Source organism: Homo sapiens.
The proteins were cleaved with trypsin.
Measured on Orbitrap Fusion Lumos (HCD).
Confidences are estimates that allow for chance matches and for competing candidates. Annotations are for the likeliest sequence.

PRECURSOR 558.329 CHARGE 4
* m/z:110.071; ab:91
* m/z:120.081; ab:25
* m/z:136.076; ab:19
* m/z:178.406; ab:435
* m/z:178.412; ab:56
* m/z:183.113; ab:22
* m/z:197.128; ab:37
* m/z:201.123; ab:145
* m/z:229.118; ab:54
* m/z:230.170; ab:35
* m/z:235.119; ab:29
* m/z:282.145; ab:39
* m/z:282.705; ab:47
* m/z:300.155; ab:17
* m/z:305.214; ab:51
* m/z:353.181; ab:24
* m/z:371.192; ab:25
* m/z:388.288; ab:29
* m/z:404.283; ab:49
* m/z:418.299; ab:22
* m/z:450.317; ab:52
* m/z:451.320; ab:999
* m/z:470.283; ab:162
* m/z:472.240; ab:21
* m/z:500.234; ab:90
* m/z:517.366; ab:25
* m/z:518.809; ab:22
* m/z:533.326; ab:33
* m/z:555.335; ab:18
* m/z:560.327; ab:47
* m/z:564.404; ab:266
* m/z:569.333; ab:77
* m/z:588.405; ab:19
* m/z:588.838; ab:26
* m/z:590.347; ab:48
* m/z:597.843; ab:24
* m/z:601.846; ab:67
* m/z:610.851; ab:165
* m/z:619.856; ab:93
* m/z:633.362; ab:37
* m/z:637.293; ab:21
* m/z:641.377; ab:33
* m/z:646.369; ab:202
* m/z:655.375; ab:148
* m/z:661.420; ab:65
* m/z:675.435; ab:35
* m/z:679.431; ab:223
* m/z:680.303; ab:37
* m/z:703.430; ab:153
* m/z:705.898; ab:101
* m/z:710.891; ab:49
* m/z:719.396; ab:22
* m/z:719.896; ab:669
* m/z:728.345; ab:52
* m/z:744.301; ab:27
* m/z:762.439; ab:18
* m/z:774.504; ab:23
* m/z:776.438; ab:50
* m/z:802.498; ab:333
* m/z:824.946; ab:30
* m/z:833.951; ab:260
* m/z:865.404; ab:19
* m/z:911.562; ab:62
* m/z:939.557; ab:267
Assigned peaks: y1 +K(tmtpro) 451.320 | y2 +L 564.404 | y2^2 282.705 | y3 +D 679.431 | y8^2 597.843 | y9^2 +P 646.369 | b1 +(tmtpro)-V 404.283 | b2 +E 533.326 | b3 +G 590.347 | b4 +I 703.430 | b5 +V 802.498 | b6 +H 939.557 | b6^2 470.283 | b7^2 +P 518.809 | b8^2 +T 569.333 | b9^2 +T 619.856 | b10^2 +A 655.375 | b11^2 +E 719.896 | b12^2 +I 776.438 | b13^2 +D 833.951 | y3-H2O 661.420 | y4-H2O 774.504 | y8-H2O^2 588.838 | y10-H2O^2 705.898 | b8-H2O^2 560.327 | b9-H2O^2 610.851 | b11-H2O^2 710.891 | b13-H2O^2 824.946 | a4 675.435 | a6 911.562 | int. ID-CO 201.123 | int. ID 229.118 | int. HP 235.119 | int. EGI-H2O 282.145 | int. EGI 300.155 | int. PTTA 371.192 | int. PTTAE 500.234 | immonium H 110.071 | whole tag 305.214
Best candidate: (tmtpro)-VEGIVHPTTAEIDLK(tmtpro) (prob. 99%)
Mods: a TMTpro tag on the N-terminus and a TMTpro tag on K15 | Elemental formula: C88[13C]14H170N20[15N]4O30 | Calculated mass: 2229.2866 Da | Intensity explained: 82% | From protein: Core histone macro-H2A.2 (MACROH2A2, Q9P0M6) | Residues: 212-226 | Protein's organism: Homo sapiens | Measured neutral mass: 2229.287 Da | Order not fixed by the main ion series: none